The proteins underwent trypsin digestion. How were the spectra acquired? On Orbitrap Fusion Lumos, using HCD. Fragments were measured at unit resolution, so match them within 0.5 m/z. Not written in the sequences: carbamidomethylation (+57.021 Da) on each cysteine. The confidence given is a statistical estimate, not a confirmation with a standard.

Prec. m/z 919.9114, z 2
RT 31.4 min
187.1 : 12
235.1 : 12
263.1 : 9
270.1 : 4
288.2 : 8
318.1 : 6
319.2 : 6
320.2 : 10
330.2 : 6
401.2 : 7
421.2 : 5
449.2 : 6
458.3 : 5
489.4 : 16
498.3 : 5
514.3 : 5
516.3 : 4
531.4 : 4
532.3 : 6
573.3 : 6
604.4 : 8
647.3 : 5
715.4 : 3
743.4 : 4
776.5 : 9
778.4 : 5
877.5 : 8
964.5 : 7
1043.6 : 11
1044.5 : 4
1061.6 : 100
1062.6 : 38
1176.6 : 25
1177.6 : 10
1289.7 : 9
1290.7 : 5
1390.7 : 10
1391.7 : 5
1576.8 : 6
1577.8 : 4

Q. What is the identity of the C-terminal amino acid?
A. It is lysine (K).

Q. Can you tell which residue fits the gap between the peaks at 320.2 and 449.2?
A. The spacing comes out at 129.0. That corresponds to glutamate (E), residue mass 129.0.

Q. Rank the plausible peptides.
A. MMGETLDPSTGDDGLTAK, almost certain, 99%

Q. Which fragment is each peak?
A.
  489.4 y5
  604.4 y6
  776.5 y8
  877.5 y9
  964.5 y10
  1061.6 y11
  531.4 y11^2+
  1176.6 y12
  1289.7 y13
  1390.7 y14
  1576.8 y16
  263.1 b2
  320.2 b3
  449.2 b4
  778.4 b7
  1043.6 y11-H2O
  532.3 b5-H2O
  235.1 a2
  421.2 a4
  1062.6 y11 13C
  1177.6 y12 13C
  1290.7 y13 13C
  1391.7 y14 13C
  1577.8 y16 13C

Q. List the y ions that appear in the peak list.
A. y5, y6, y8, y9, y10, y11, y12, y13, y14 and y16.

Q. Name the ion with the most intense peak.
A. Ion y11 is the peak at m/z 1061.6: the last 11 residues (PSTGDDGLTAK), charge 1+.